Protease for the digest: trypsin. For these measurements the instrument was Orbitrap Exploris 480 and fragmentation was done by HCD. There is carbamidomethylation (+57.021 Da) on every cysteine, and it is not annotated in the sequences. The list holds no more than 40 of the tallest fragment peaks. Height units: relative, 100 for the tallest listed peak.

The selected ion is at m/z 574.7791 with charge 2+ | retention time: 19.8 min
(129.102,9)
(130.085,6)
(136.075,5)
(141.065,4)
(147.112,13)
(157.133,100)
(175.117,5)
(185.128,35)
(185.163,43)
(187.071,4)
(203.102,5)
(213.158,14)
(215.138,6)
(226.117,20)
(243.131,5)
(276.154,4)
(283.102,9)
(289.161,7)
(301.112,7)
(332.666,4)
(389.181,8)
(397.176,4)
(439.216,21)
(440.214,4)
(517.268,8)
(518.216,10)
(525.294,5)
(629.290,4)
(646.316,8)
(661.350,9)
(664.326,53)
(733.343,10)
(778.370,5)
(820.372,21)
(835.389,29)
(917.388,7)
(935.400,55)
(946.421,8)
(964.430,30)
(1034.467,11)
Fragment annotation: 147.112 y1+ +K, 276.154 y2+ +E, 439.216 y3+ +Y, 664.326 y5+ +PQ, 332.666 y5++, 778.370 y6+ +N, 835.389 y7+ +G, 964.430 y8+ +E, 185.128 b2+ +AL, 129.102 y1-H2O+, 130.085 y1-NH3+, 646.316 y5-H2O+, 946.421 y8-H2O+, 157.133 a2+, 187.071 internal EG, 215.138 internal LE-CO, 226.117 internal PQ, 243.131 internal LE, 283.102 internal EGN-H2O, 301.112 internal EGN, 389.181 internal PQY, 136.075 Y immonium
Best hit: ALEGNPQYEK (99%)
Mods: none; Monoisotopic mass: 1147.5510 Da; Bonds covered: 7 of 9; Measured neutral mass: 1147.544 Da; Residues the ladder does not order: A1-L2, P6-Q7